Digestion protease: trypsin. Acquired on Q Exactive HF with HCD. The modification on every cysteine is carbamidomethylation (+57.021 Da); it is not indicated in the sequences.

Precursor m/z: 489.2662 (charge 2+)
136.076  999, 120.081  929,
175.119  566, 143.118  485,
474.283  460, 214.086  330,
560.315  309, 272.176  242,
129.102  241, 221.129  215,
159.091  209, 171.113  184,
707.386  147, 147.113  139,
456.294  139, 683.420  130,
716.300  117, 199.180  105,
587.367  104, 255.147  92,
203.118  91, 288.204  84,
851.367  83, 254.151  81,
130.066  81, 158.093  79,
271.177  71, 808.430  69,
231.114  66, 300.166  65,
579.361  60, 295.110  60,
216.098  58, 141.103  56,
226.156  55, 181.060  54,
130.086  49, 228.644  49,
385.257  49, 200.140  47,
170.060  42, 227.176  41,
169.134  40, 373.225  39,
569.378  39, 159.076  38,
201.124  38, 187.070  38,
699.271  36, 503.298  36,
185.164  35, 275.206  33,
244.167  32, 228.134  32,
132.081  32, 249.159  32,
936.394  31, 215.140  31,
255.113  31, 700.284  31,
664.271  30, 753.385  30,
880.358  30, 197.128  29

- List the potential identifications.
  FM(ox)NIALPR
Est. probability: 0.99
Also possible: -

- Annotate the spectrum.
  120.08 immonium F
158.09 y1-NH3
175.12 y1
231.11 b2-CH4SO
255.15 y2-NH3
272.18 y2
295.11 b2
385.26 y3
456.29 y4
569.38 y5
683.42 y6

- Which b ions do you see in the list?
  b2.

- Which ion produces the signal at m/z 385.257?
  What appears at m/z 385.257 is y3, namely the last 3 residues (LPR), charge 1+.

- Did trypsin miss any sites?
  There are none.